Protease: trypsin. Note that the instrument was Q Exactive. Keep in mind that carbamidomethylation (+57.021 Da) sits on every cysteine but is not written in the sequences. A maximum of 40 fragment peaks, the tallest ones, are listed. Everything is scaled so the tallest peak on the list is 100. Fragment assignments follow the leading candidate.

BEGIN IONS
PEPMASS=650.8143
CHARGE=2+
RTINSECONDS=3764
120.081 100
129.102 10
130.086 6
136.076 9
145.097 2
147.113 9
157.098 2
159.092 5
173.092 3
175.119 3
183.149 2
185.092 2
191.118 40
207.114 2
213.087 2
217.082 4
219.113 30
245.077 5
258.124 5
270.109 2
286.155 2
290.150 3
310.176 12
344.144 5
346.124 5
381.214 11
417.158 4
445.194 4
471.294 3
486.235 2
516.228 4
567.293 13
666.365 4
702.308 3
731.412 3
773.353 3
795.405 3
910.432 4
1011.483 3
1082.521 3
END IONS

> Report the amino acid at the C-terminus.
That is lysine (K).

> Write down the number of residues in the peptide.
Its length is 11 residues.

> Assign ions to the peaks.
147.113 is y1+ +K, 310.176 is y2+ +Y, 381.214 is y3+ +A, 567.293 is y4+ +W, 666.365 is y5+ +V, 795.405 is y6+ +E, 910.432 is y7+ +D, 1011.483 is y8+ +T, 1082.521 is y9+ +A, 219.113 is b2+ +FA, 290.150 is b3+ +A, 129.102 is y1-H2O+, 130.086 is y1-NH3+, 191.118 is a2+, 145.097 is internal-AT-CO, 173.092 is internal-AT, 217.082 is internal-TD, 245.077 is internal-DE, 258.124 is internal-WA, 286.155 is internal-VW, 344.144 is internal-DEV, 346.124 is internal-TDE, 445.194 is internal-TDEV, 486.235 is internal-EVWA, 120.081 is immonium F, 136.076 is immonium Y, 159.092 is immonium W

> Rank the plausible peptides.
FAATDEVWAYK
Reliability: 99%
Alternative assignments: nothing close

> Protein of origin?
Extracellular solute-binding lipoprotein, putative (TDE_1283, Q73N72), residues 346 to 356.

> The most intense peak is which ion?
At m/z 120.081: immonium F, corresponding to the immonium ion of phenylalanine.

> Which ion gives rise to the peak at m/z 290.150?
The ion b3+ gives the peak at m/z 290.150; it corresponds to the first 3 residues (FAA), charge 1+.

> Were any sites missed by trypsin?
None were missed.